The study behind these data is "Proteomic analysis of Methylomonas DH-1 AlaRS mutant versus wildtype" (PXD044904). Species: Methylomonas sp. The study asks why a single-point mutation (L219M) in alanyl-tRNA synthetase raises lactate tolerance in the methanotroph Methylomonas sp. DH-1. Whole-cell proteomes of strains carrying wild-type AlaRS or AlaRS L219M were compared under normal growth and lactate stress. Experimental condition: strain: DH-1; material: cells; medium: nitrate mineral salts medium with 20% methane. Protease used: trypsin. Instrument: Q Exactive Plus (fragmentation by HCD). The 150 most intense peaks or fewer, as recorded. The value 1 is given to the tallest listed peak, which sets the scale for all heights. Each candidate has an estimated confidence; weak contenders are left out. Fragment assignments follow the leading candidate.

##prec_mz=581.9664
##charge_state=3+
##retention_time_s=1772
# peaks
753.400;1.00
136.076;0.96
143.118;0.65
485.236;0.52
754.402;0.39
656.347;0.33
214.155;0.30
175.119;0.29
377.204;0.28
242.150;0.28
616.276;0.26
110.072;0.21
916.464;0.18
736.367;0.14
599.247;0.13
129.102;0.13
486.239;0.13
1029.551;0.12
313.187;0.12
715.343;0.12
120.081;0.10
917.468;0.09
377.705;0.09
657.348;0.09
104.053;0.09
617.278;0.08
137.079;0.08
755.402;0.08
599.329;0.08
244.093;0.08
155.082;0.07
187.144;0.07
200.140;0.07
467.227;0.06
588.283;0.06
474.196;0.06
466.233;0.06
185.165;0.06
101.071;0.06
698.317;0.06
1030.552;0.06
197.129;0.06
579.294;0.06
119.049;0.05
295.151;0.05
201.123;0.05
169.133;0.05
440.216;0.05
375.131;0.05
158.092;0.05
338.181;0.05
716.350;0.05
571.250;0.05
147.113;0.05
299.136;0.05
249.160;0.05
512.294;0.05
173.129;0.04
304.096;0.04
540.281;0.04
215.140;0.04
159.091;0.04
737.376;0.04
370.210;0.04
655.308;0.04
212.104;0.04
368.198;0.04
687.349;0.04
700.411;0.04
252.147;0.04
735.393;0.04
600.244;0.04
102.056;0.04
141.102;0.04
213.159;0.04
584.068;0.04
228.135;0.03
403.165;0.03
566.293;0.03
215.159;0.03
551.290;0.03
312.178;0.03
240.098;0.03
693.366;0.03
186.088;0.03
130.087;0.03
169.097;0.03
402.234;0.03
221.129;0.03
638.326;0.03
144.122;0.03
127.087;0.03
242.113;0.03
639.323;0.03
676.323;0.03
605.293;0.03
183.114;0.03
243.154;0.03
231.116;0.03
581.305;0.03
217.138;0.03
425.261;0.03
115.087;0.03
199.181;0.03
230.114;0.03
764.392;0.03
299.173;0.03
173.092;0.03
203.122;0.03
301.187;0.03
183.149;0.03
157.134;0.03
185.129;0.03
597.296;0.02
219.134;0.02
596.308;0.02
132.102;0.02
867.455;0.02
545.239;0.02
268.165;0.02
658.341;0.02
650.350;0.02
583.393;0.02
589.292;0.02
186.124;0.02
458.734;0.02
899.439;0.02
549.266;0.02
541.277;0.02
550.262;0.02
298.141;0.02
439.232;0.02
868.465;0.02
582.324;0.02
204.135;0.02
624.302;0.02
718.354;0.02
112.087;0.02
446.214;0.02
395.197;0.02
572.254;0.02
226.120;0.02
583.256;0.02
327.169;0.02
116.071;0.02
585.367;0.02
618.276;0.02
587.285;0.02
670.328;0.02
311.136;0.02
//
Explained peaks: {"753.400": "y7", "136.076": "imm. Y", "143.118": "a1", "485.236": "b5", "754.402": "y7 13C", "656.347": "y6", "214.155": "a2", "175.119": "y1", "377.204": "y7++", "242.150": "b2", "616.276": "b6", "110.072": "imm. H", "916.464": "y8", "736.367": "y7-NH3", "486.239": "b5 13C", "1029.551": "y9", "313.187": "b3", "715.343": "b7", "917.468": "y8 13C", "377.705": "y7++ 13C", "657.348": "y6 13C", "104.053": "imm. M", "617.278": "b6 13C", "137.079": "imm. Y 13C", "755.402": "y7 13C2", "599.329": "y5", "244.093": "int(AGD)", "155.082": "int(PG)", "467.227": "b5-H2O", "588.283": "a6", "185.165": "int(VL-CO)", "1030.552": "y9 13C", "295.151": "y2-NH3", "201.123": "int(SL)", "375.131": "int(AGDM)", "158.092": "y1-NH3", "338.181": "int(SLH)", "716.350": "b7 13C", "512.294": "y4", "173.129": "int(SL-CO)", "304.096": "int(GDM)", "737.376": "y7-NH3 13C", "370.210": "b4", "368.198": "y7-H2O++", "687.349": "a7", "735.393": "y7-H2O", "213.159": "int(VL)", "403.165": "int(GDMV)", "215.159": "a2 13C", "312.178": "y2", "144.122": "a1 13C", "127.087": "int(PG-CO)", "242.113": "int(PGS)", "183.114": "int(SL-H2O)", "243.154": "b2 13C", "231.116": "int(MV)", "425.261": "y3", "203.122": "int(MV-CO)", "589.292": "a6 13C", "458.734": "y8++", "899.439": "y8-NH3", "112.087": "imm. R-NH3", "618.276": "b6 13C2"}
Proposed sequence: [Carbamidomethyl]-LAAGDMVLYPGSSLHR
Certainty: moderate, 75%
Observed mass: 1742.877 Da